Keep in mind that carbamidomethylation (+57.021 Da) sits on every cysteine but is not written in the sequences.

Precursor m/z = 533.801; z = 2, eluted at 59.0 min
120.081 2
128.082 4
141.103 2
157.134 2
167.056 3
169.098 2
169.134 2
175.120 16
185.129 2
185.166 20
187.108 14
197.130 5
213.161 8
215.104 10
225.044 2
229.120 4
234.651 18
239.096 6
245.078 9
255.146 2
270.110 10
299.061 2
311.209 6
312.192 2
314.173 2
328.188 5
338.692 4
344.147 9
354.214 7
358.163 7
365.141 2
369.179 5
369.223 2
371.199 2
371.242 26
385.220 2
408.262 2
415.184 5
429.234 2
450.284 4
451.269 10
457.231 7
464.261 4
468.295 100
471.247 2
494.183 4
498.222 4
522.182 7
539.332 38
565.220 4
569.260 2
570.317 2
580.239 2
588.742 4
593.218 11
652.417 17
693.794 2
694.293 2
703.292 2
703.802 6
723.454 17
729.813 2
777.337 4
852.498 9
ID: DVEALAPPVR
ID confidence: 99%
Close rivals: none
Chemical formula: C47H79N13O15 | Calculated monoisotopic mass: 1065.5819 Da | Bond coverage: 7 of 9 | Source protein: Adhesion G protein-coupled receptor E5 (ADGRE5, P48960) | Precursor neutral mass: 1065.587 Da
Peak labels: y1 (175.120); y3 (371.242); y4 (468.295); y5 (539.332); y6 (652.417); y7 (723.454); y8 (852.498); b2 (215.104); b3 (344.147); b4 (415.184); y3-NH3 (354.214); y4-H2O (450.284); y4-NH3 (451.269); a2 (187.108); internal-AP-CO (141.103); internal-AL-CO (157.134); internal-AP (169.098); internal-PV-CO (169.134); internal-AL (185.129); internal-PV (197.130); internal-VE (229.120); internal-EAL (314.173)

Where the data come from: Organism of origin: Homo sapiens. Fragmentation by HCD.